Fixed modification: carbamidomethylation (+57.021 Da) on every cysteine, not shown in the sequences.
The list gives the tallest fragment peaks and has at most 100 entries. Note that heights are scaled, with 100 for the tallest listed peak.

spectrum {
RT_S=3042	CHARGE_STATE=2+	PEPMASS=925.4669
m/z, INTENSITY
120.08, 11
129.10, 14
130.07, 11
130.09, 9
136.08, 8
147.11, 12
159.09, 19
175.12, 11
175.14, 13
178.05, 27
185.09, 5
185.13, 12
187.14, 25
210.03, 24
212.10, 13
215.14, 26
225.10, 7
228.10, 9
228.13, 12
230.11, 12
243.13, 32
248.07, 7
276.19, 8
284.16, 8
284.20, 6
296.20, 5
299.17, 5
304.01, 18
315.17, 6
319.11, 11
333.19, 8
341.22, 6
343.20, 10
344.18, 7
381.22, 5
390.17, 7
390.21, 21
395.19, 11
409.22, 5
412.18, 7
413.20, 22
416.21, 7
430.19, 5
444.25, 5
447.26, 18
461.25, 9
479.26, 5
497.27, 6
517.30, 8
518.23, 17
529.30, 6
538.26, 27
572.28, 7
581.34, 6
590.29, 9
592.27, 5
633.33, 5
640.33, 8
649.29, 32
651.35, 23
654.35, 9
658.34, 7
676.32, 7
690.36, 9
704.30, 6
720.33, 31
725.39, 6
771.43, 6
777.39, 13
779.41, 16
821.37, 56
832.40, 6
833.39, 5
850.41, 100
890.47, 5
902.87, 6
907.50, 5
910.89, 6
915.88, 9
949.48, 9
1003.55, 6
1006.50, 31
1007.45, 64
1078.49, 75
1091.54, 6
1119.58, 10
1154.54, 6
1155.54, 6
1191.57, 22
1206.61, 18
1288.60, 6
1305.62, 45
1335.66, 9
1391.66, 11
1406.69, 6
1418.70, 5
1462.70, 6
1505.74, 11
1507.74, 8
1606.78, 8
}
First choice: TIQTAESLGVPYEQWK - 90%
Mods: none
Formula: C84H128N20O27
Share of listed intensity explained: 29%
Bonds covered: 13 of 15
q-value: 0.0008
Protein: 6-phosphofructo-2-kinase/fructose-2,6-bisphosphatase 2 (PFKFB2, O60825)
Location: 307-322
Stretches of unproven order: T1-I2, P11-Y12
Ion assignments: y6 at 850.41; y8 at 1006.50; b2 at 215.14; a2 at 187.14; imm(W) at 159.09; y10 at 1206.61; internal-PYEQ at 518.23; y1-H2O at 129.10; y1 at 147.11; b3 at 343.20; y9 at 1119.58; y7 at 949.48; y1-NH3 at 130.09; y3 at 461.25; y4 at 590.29; y11 at 1335.66; y2 at 333.19; imm(Y) at 136.08; y13 at 1507.74; internal-PYE at 390.17; y4-H2O at 572.28; b5-H2O at 497.27; y12 at 1406.69; internal-PYEQW at 704.30; y6-H2O at 832.40; b4 at 444.25; internal-QTAE at 430.19

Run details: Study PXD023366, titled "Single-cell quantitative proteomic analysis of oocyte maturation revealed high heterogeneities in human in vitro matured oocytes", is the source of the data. The sample analysed here came from Homo sapiens. Proteolytic enzyme: trypsin. The measurements used Q Exactive HF as the mass spectrometer and HCD for fragmentation.